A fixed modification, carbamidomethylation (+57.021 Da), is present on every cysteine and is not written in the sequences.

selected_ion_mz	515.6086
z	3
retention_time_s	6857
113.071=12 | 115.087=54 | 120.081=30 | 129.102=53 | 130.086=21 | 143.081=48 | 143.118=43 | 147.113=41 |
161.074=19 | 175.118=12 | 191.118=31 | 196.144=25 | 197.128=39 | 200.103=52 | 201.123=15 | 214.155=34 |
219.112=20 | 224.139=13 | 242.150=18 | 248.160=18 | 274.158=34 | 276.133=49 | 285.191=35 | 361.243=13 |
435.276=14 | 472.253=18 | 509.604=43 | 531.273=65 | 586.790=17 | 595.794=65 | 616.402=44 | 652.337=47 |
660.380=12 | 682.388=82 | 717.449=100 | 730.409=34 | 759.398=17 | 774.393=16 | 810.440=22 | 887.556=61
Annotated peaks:
  147.113 y1+ +K
  774.393 y8+
  531.273 y10++ +MR
  595.794 y11++ +E
  652.337 y12++ +L
  242.150 b2+ +QL
  129.102 y1-H2O+
  130.086 y1-NH3+
  586.790 y11-H2O++
  224.139 b2-H2O+
  214.155 a2+
  509.604 precursor-H2O+++
Call: QLLEMRPGLSGSEK (fairly confident)
PTMs: none; Chemical formula: C65H113N19O22S; Monoisotopic mass: 1543.8028 Da; Share of listed intensity explained: 31%; Bonds covered: 5 of 13; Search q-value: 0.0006; Order not fixed by the main ion series: Q1-L2, M5-R6, P7-E13

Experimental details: Recorded for this sample: organism: Synechococcus; treatment: cyanophage infection. Enzyme: trypsin. The instrument in this experiment was Q Exactive; ions were fragmented by HCD.